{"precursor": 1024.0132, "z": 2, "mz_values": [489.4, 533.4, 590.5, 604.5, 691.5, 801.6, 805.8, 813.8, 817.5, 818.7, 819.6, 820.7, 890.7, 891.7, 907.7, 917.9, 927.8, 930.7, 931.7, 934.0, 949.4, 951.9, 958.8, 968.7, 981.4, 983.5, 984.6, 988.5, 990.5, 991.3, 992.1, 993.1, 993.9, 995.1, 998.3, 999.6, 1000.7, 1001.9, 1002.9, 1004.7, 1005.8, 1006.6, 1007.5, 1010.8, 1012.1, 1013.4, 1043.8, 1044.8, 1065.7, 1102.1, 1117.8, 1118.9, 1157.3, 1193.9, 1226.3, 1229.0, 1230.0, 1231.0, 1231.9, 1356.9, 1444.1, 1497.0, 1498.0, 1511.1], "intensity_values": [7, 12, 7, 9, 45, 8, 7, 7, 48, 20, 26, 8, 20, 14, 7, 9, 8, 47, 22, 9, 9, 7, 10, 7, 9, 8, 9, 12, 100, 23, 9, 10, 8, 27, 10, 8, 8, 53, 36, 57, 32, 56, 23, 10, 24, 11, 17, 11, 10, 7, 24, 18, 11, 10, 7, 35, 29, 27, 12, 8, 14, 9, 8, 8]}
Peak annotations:
| m/z | ion |
|---|---|
| 533.4 | y5 |
| 604.5 | y6 +A |
| 691.5 | y7 +S |
| 819.6 | y8 +Q |
| 890.7 | y9 +A |
| 1004.7 | y10 +N |
| 1117.8 | y11 +L |
| 489.4 | b4 |
| 590.5 | b5 +T |
| 817.5 | b7 +QV |
| 930.7 | b8 +L |
| 1043.8 | b9 +L |
| 1229.0 | b11 +NA |
| 1356.9 | b12 +Q |
| 801.6 | y8-H2O |
| 1497.0 | b14-H2O |
| 818.7 | b7 iso1 |
| 820.7 | y8 iso1 |
| 891.7 | y9 iso1 |
| 931.7 | b8 iso1 |
| 1005.8 | y10 iso1 |
| 1044.8 | b9 iso1 |
| 1118.9 | y11 iso1 |
| 1230.0 | b11 iso1 |
Ranking:
1. [Acetyl]-AM[Oxidation]EVTQVLLNAQSADGSVR (very high)
Chemical formula: C84H143N25O32S; Calculated monoisotopic mass: 2046.0052 Da; Precursor error: +3.3 ppm; Cleavages seen: 10 of 18; Precursor neutral mass: 2046.012 Da; Stretches of unproven order: A1-V4, Q6-V7, D15-R19

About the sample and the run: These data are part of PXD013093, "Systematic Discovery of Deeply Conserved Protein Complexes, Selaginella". This one is from Selaginella moellendorffii. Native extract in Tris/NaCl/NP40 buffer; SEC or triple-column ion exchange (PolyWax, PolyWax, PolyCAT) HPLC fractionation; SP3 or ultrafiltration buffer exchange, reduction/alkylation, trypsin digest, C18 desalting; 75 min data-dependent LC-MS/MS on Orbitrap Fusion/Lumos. Experimental condition: run type: fraction series; material: green tissue; extract: native protein extract, size exclusion chromatography; fraction: SEC fraction 12. Digestion: trypsin. Spectra were acquired on Orbitrap Fusion Lumos. Fragment masses are of low resolution, good to about 0.5 m/z.